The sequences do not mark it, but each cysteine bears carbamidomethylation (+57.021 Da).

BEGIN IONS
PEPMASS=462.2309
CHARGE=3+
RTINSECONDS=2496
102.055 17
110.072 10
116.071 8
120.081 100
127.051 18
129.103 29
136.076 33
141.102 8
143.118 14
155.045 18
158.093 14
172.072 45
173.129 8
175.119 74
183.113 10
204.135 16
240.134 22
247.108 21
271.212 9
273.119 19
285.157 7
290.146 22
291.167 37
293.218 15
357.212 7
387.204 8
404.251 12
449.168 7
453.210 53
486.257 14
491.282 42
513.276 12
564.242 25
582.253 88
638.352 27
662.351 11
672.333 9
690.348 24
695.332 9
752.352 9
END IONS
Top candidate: KLDEFGIEYDR [secure]
Mods: none; Theoretical neutral mass: 1383.6670 Da; Precursor error: +2.8 ppm; Share of listed intensity explained: 58%; Cleavages seen: 8 of 10; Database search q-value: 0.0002; Order taken from the database: K1-D3
Annotation: [(120.08, "immonium F"), (582.25, "y4+"), (175.12, "y1+"), (453.21, "y3+"), (136.08, "immonium Y"), (564.24, "y4-H2O+"), (690.35, "b6+"), (290.15, "y2+"), (273.12, "y2-NH3+"), (102.06, "immonium E"), (486.26, "b4+"), (158.09, "y1-NH3+"), (662.35, "a6+"), (752.35, "y6+"), (695.33, "y5+"), (672.33, "b6-H2O+"), (357.21, "b3+"), (449.17, "internal-DEFG")]

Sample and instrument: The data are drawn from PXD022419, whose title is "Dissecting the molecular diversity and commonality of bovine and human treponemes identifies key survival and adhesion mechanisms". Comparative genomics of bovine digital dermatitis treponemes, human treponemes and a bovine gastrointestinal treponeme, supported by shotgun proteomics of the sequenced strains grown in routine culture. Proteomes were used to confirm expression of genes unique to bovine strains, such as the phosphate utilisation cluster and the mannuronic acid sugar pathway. Sample details: organism: Treponema pedis; material: cell pellet. Peptides were produced with trypsin as the protease. The instrument in this experiment was Q Exactive.